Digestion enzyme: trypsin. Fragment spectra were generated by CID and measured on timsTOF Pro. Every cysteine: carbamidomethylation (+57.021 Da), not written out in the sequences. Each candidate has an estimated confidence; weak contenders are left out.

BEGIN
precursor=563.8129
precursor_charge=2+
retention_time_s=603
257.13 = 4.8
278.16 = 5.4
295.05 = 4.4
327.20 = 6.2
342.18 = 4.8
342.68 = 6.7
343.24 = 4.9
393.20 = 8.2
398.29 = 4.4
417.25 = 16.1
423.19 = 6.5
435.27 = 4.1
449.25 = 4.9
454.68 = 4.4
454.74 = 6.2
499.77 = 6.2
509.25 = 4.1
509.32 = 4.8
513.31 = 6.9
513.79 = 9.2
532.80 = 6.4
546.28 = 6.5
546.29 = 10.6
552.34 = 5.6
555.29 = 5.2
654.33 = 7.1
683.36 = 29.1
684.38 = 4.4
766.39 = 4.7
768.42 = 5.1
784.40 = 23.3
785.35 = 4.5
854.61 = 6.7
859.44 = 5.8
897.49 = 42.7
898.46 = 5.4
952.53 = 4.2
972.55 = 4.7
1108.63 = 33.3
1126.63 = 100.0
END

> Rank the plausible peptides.
TKLTHEELR (confident)

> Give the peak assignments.
417.25  y3
546.29  y4
683.36  y5
342.18  y5++
784.40  y6
897.49  y7
449.25  y7++
343.24  b3
952.53  b8
766.39  y6-H2O
1126.63  p

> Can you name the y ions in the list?
y3, y4, y5, y6 and y7.